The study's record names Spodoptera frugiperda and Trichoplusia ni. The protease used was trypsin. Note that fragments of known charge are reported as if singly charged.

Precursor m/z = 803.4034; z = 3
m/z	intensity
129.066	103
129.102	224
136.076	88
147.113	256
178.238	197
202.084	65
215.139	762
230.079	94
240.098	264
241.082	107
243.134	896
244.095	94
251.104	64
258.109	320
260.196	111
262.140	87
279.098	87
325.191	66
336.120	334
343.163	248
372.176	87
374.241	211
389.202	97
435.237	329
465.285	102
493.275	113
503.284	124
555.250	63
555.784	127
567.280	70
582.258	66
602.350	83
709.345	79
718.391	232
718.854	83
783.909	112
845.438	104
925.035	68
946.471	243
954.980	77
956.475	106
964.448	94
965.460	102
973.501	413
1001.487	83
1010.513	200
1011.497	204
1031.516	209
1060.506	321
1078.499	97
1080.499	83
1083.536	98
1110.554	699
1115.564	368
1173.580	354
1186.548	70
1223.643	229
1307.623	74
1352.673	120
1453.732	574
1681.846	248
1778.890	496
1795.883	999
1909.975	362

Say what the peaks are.
1795.883 -> y15, 243.134 -> b2, 215.139 -> a2, 1110.554 -> y9, 1453.732 -> y12, 973.501 -> y8, 258.109 -> internal-EQ, 240.098 -> internal-EQ-H2O, 147.113 -> y1, 343.163 -> internal-IND, 1681.846 -> y14, 946.471 -> y16-NH3++, 1223.643 -> y10, 129.102 -> y1-H2O, 374.241 -> y3, 1010.513 -> y17-NH3++, 555.784 -> y9++, 503.284 -> y4, 1352.673 -> y11, 783.909 -> y13++, 260.196 -> y2, 956.475 -> y8-NH3, 845.438 -> y7, 1083.536 -> y18++, 244.095 -> internal-NE, 230.079 -> internal-ND, 372.176 -> b3, 718.854 -> y12-NH3++, 602.350 -> y5, 709.345 -> b6-H2O, 954.980 -> y16++, 202.084 -> internal-ND-CO

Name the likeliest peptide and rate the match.
1. LEEQINDLTELHQNEVENLK | 0.99

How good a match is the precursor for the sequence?
The m/z calculates to 803.4028, so the error is +0.7 ppm.